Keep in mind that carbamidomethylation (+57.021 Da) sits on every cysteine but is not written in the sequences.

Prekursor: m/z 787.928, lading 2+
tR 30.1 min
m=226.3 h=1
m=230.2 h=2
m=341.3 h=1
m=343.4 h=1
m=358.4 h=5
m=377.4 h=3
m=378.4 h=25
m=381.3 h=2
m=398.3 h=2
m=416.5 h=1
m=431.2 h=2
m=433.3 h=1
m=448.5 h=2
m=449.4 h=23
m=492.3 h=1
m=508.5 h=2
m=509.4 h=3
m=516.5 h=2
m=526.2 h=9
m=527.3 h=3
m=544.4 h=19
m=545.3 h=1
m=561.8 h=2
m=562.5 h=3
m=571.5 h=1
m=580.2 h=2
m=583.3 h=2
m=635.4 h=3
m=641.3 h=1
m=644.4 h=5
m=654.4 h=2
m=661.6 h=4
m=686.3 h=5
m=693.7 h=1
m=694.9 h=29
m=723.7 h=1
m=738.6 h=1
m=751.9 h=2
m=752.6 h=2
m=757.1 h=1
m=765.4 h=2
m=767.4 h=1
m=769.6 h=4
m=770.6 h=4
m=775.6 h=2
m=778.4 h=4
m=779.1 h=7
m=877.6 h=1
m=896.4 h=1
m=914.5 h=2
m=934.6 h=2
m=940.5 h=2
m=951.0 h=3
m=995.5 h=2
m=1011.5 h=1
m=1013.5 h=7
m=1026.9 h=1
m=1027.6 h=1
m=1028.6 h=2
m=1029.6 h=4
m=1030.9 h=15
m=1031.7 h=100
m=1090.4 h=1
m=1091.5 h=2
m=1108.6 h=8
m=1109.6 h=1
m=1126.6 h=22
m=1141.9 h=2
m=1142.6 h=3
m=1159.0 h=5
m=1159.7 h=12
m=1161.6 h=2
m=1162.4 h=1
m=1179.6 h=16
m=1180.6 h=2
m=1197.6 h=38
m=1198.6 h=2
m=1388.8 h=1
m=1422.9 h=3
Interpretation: SVTQQPGSEVIAPQK[Label:13C(6)]
Confidence: 99%
Modified residues: a heavy SILAC label on K15
Molecular formula: C61[13C]6H113N19O24
Calculated mass: 1573.8407 Da
Matched intensity: 71%
Bond coverage: 9 of 14
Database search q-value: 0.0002
Protein's organism: Mus musculus
Fragment ions: y3 = 378.4 | b4-H2O = 398.3 | y4 = 449.4 | b5-H2O = 526.2 | b5 = 544.4 | y5 = 562.5 | y12-H2O++ = 635.4 | y6 = 661.6 | y13++ = 694.9 | precursor-H2O++ = 779.1 | b9 = 914.5 | y9 = 934.6 | y10 = 1031.7 | b11-H2O = 1108.6 | b11 = 1126.6 | y11-NH3 = 1142.6 | y11 = 1159.7 | b12-H2O = 1179.6 | b12 = 1197.6 | b12 isotope = 1198.6 | b14 = 1422.9

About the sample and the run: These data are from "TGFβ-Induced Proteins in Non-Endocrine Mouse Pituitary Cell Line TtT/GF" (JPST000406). The origin of the sample is Mus musculus. Conditions of this sample: strain: TtT/GF; material: cultured cells; silac mix: vehicle (light) and SB431542 TGFβ receptor I inhibitor (heavy); fraction: fraction 9. The digesting enzyme was trypsin. The data come from LTQ Orbitrap. Low-resolution MS/MS; allow 0.5 m/z on fragment masses.